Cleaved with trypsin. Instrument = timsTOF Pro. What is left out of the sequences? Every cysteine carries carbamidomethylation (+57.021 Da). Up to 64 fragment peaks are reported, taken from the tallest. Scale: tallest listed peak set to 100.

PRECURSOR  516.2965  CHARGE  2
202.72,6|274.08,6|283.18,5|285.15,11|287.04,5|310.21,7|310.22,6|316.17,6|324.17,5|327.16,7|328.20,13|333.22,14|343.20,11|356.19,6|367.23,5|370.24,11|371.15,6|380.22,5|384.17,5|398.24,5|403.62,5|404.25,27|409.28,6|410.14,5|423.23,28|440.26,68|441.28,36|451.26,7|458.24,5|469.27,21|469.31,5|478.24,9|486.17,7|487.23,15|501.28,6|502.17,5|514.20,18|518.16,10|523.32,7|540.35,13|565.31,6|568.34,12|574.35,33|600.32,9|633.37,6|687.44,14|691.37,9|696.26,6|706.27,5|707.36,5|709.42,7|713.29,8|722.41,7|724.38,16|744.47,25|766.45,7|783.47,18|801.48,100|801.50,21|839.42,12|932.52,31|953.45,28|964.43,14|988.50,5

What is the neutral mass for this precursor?
Take the m/z, subtract 1.00728, multiply what remains by 2, and you get 1030.578 Da.

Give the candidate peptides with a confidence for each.
VMGGLGLAVSK
Match probability: 0.99

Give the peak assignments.
801.48 y9 | 574.35 y6 | 932.52 y10 | 404.25 y4 | 744.47 y8 | 783.47 y9-H2O | 333.22 y3 | 687.44 y7 | 285.15 GGLG internal | 458.24 b5

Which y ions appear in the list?
y3, y4, y6, y7, y8, y9 and y10.

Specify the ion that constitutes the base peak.
The signal at m/z 801.48 corresponds to y9, namely the last 9 residues (GGLGLAVSK), charge 1+.

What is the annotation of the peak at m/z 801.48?
m/z 801.48 is due to y9, that is, the last 9 residues (GGLGLAVSK), charge 1+.

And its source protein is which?
Hemoglobin, alpha embryonic 5 (LOC116044345, A0A8D0D5R6, Sander lucioperca), residues 64 to 74.